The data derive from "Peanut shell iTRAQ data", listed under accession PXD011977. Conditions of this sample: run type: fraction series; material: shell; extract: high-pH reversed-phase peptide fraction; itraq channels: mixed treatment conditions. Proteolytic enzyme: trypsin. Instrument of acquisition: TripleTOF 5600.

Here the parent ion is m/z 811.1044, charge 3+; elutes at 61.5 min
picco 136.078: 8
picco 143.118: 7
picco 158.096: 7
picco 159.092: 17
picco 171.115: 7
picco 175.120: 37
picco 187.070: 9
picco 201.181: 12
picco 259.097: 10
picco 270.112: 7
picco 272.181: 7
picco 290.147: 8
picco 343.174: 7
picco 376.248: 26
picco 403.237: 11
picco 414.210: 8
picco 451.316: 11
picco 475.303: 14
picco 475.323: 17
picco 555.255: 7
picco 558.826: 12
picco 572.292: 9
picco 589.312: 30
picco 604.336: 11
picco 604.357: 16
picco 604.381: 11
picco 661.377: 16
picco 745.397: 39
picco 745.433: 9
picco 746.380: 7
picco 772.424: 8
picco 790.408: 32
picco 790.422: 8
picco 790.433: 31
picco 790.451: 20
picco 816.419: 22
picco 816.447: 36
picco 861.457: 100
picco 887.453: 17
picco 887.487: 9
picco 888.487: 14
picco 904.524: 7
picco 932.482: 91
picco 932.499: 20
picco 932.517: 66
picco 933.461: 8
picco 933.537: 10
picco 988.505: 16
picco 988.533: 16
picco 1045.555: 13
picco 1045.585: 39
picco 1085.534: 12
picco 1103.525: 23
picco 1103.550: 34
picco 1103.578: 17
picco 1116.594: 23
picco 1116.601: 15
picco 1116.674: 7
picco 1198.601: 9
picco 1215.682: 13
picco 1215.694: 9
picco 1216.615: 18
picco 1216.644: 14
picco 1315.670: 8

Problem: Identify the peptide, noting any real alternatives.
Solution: (+304.21)-AVEGEAAIAVLDTAAGVWLDR (confidence 99%)

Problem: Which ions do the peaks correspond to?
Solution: 861.457 [b(6)], 1045.585 [b(8)], 745.397 [y(6)], 175.120 [y(1)], 816.447 [y(7)], 1103.550 [y(10)], 589.312 [y(4)], 376.248 [b(1)], 932.499 [b(7)], 475.323 [b(2)], 159.092 [immonium W], 661.377 [b(4)], 988.533 [y(9)], 604.357 [b(3)], 1116.601 [b(9)], 1216.644 [y(11)], 1085.534 [y(10)-18], 403.237 [y(3)], 572.292 [y(4)-17], 187.070 [internal-EG], 1215.694 [b(10)], 1198.601 [y(11)-18], 887.487 [y(8)], 290.147 [y(2)], 772.424 [b(5)-18], 790.422 [b(5)], 171.115 [internal-AV], 143.118 [internal-AV-28]

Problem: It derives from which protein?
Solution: Serine/threonine-protein phosphatase (Ahy_A02g006024, A0A445E8Z0), residues 282 to 302; it is shared, with other genes numbering 1.

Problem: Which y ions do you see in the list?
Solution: y1, y2, y3, y4, y6, y7, y8, y9, y10 and y11.

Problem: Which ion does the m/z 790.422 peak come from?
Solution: The peak at m/z 790.422 belongs to b(5), i.e. the first 5 residues (AVEGE), charge 1+.

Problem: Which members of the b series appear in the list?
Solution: b1, b2, b3, b4, b5, b6, b7, b8, b9 and b10.